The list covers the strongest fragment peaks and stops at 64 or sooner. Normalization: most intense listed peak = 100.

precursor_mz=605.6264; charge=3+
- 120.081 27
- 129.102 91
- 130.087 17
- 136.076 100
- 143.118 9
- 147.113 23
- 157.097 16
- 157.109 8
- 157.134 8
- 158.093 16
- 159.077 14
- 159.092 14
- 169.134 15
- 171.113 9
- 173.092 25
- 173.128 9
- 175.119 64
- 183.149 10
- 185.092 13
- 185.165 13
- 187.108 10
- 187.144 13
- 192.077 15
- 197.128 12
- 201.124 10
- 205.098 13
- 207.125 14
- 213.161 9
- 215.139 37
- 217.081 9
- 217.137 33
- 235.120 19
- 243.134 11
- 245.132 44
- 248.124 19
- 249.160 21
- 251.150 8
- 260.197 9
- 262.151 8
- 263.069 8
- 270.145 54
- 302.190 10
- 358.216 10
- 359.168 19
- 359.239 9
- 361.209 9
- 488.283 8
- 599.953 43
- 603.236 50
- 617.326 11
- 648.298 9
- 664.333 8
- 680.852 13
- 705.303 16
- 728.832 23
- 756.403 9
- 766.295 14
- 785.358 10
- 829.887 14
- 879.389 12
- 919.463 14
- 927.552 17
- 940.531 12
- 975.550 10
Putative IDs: {"RSDEDYLYREELAR": "almost certain, 99%"}
Molecular formula: C77H119N23O28
Monoisotopic mass: 1813.8595 Da
Precursor mass error: -1.2 ppm
Explained intensity: 35%
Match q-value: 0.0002
Fragment matches:
- 120.081 27 (unknown)
- 129.102 91 (unknown)
- 130.087 17 (unknown)
- 136.076 100 (Imm-Y)
- 143.118 9 (unknown)
- 147.113 23 (unknown)
- 157.097 16 (unknown)
- 157.109 8 (y1-H2O)
- 157.134 8 (unknown)
- 158.093 16 (y1-NH3)
- 159.077 14 (unknown)
- 159.092 14 (unknown)
- 169.134 15 (unknown)
- 171.113 9 (unknown)
- 173.092 25 (unknown)
- 173.128 9 (unknown)
- 175.119 64 (y1)
- 183.149 10 (unknown)
- 185.092 13 (unknown)
- 185.165 13 (unknown)
- 187.108 10 (unknown)
- 187.144 13 (unknown)
- 192.077 15 (unknown)
- 197.128 12 (unknown)
- 201.124 10 (unknown)
- 205.098 13 (unknown)
- 207.125 14 (unknown)
- 213.161 9 (unknown)
- 215.139 37 (unknown)
- 217.081 9 (unknown)
- 217.137 33 (unknown)
- 235.120 19 (unknown)
- 243.134 11 (unknown)
- 245.132 44 (unknown)
- 248.124 19 (unknown)
- 249.160 21 (unknown)
- 251.150 8 (unknown)
- 260.197 9 (unknown)
- 262.151 8 (unknown)
- 263.069 8 (unknown)
- 270.145 54 (unknown)
- 302.190 10 (unknown)
- 358.216 10 (unknown)
- 359.168 19 (b3)
- 359.239 9 (y3)
- 361.209 9 (unknown)
- 488.283 8 (y4)
- 599.953 43 (prec-NH3³⁺)
- 603.236 50 (b5)
- 617.326 11 (y5)
- 648.298 9 (unknown)
- 664.333 8 (y10²⁺)
- 680.852 13 (unknown)
- 705.303 16 (unknown)
- 728.832 23 (b11²⁺)
- 756.403 9 (y6-NH3)
- 766.295 14 (b6)
- 785.358 10 (b12²⁺)
- 829.887 14 (y13²⁺)
- 879.389 12 (b7)
- 919.463 14 (y7-NH3)
- 927.552 17 (unknown)
- 940.531 12 (unknown)
- 975.550 10 (unknown)

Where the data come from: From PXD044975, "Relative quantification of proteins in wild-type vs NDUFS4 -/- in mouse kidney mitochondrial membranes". Sample origin: Mus musculus. Experimental condition: material: kidney mitochondrial membranes; genotype: wild type; health: healthy; time: age 4-5 weeks. For digestion, trypsin was used. Recorded with HCD fragmentation (instrument: Q Exactive HF).